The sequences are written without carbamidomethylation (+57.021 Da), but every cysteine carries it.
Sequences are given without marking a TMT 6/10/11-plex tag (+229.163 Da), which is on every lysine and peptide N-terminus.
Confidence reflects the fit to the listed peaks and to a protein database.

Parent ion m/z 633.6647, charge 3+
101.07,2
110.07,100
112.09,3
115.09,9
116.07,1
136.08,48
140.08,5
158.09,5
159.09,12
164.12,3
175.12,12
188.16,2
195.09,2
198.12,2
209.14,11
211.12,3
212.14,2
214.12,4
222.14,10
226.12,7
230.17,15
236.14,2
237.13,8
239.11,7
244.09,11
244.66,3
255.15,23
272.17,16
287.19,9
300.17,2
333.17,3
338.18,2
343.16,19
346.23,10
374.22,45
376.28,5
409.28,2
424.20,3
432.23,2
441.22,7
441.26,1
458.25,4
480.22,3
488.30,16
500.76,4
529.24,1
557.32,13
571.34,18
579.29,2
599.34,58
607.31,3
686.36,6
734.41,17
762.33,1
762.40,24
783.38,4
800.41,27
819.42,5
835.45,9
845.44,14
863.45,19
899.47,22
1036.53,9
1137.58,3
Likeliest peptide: GSPQYTHVNEVWPR
Posterior probability: 99%
Elemental formula: C83[13C]4H128N23[15N]O24 | Backbone bonds with an ion: 12 of 13 | Protein: Dual specificity phosphatase 29 (Dusp29, Q8BK84) | Measured neutral mass: 1897.972 Da | Stretches of unproven order: P3-Q4
Fragment annotation:
110.07  imm(H)
599.34  b4
136.08  imm(Y)
374.22  b2
800.41  y6
762.40  b5
255.15  y2-NH3
899.47  y7
343.16  internal-VNE
863.45  b6
571.34  a4
734.41  a5
272.17  y2
230.17  cleaved tag
845.44  b6-H2O
557.32  y4
175.12  y1
159.09  imm(W)
209.14  internal-HV-CO
244.09  internal-NE
346.23  a2
287.19  b1
1036.53  y8
835.45  a6
237.13  internal-HV
441.22  y3-NH3
226.12  internal-PQ
239.11  internal-TH
686.36  y5
158.09  y1-NH3
458.25  y3
783.38  y6-NH3
500.76  b7^2+
214.12  internal-VN
480.22  internal-HVNE
1137.58  y9
211.12  internal-TH-CO
607.31  b9^2+
112.09  imm(R-NH3)
338.18  internal-THV
101.07  imm(Q)
198.12  internal-PQ-CO
529.24  internal-NEVW

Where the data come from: This one is from Mus musculus. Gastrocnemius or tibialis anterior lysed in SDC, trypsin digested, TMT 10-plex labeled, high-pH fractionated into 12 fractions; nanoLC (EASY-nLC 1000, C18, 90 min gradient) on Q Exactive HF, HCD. The protease here was trypsin. Instrument for these spectra: Q Exactive HF.